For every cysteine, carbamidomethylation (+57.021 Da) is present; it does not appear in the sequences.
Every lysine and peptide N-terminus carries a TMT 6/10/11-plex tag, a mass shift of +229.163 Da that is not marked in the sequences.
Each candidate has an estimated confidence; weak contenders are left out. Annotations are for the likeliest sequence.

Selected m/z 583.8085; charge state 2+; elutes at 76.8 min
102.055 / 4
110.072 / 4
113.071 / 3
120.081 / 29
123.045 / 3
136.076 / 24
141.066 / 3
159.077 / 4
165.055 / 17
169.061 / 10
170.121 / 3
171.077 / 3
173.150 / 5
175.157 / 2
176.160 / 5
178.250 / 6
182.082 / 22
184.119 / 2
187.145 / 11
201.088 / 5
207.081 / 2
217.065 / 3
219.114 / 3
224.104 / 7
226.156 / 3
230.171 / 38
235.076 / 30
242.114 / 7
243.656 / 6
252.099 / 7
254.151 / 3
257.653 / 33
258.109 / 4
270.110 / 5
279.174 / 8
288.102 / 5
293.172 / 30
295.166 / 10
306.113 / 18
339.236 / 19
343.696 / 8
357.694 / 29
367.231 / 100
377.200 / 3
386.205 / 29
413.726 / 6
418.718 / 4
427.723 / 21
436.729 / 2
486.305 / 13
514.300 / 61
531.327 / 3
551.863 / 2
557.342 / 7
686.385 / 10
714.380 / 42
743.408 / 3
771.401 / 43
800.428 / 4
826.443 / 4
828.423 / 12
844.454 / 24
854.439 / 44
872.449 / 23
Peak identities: 182.082 y1+ +Y | 295.166 y2+ +L | 367.231 b1+ +H | 514.300 b2+ +F | 714.380 b4+ +AE | 357.694 b4++ | 771.401 b5+ +G | 386.205 b5++ | 872.449 b6+ +T | 436.729 b6++ | 377.200 b5-H2O++ | 854.439 b6-H2O+ | 427.723 b6-H2O++ | 339.236 a1+ | 486.305 a2+ | 557.342 a3+ | 686.385 a4+ | 743.408 a5+ | 844.454 a6+ | 141.066 internal GT-H2O | 159.077 internal GT | 201.088 internal AE | 219.114 internal FA | 258.109 internal AEG | 102.055 imm. E | 110.072 imm. H | 120.081 imm. F | 136.076 imm. Y | 230.171 whole tag
First choice: HFAEGTLY - 0.98
PTMs: only the fixed ones
Elemental formula: C52[13C]4H80N11[15N]O15
Monoisotopic mass: 1165.5971 Da
Bond coverage: 6 of 7
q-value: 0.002
Protein match: Glutamyl-tRNA(Gln) amidotransferase subunit A (gatA, B8FP46)
Organism: Desulfitobacterium hafniense
Cleavage: one end was not made by the enzyme
Order taken from the database: A3-E4

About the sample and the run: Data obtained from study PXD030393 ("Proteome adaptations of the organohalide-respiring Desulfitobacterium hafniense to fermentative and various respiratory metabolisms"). The biological material was derived from Desulfitobacterium hafniense DCB-2. Recorded for this sample: strain: DCB-2; material: cells; extract: OFF-Gel peptide fraction; fraction: 04. Proteins were cut into peptides with trypsin. Data were collected with HCD fragmentation on Orbitrap Fusion Lumos.